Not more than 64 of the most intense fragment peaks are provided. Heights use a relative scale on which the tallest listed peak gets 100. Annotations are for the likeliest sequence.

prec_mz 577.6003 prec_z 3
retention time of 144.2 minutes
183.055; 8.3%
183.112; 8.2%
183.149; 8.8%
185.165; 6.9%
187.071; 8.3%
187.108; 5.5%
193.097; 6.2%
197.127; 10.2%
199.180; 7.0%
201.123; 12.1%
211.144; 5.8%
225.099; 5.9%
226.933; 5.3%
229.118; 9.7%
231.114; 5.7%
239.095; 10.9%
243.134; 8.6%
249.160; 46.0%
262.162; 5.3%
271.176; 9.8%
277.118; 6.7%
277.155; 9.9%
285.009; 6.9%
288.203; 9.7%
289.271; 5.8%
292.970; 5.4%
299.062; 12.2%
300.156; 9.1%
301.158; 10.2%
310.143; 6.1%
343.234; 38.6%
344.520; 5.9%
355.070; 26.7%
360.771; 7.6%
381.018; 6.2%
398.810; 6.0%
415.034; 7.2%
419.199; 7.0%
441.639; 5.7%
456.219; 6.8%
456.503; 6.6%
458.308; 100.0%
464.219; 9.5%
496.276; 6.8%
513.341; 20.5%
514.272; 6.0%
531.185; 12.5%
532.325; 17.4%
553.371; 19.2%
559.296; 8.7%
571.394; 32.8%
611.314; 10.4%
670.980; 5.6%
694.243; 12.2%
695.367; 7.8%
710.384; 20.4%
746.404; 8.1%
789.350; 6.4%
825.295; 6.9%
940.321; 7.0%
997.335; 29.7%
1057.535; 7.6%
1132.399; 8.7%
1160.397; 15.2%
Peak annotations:
mz,ion
288.203,y2
458.308,y4
571.394,y5
531.185,b4
694.243,b5
825.295,b6
940.321,b7
997.335,b8
1160.397,b9
271.176,y2-NH3
1132.399,a9
Leading candidate: DYDHYMDGYIGLLR
Conf.: near certain, 99%
Alternative assignments: none
Modified residues: none
Monoisotopic mass: 1729.7770 Da
Intensity explained: 31%
Bonds covered: 8 of 13
Species: Chlorobaculum tepidum
Observed mass: 1729.779 Da

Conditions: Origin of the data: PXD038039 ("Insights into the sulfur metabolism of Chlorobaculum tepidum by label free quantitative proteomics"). Species: Chlorobaculum tepidum TLS. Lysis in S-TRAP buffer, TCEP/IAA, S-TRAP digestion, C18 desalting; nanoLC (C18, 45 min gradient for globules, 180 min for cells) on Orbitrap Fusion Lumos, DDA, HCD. Recorded for this sample: material: whole cell lysate; time: 20 hours post incubation. The proteins were cleaved with trypsin. MS/MS fragmentation: HCD.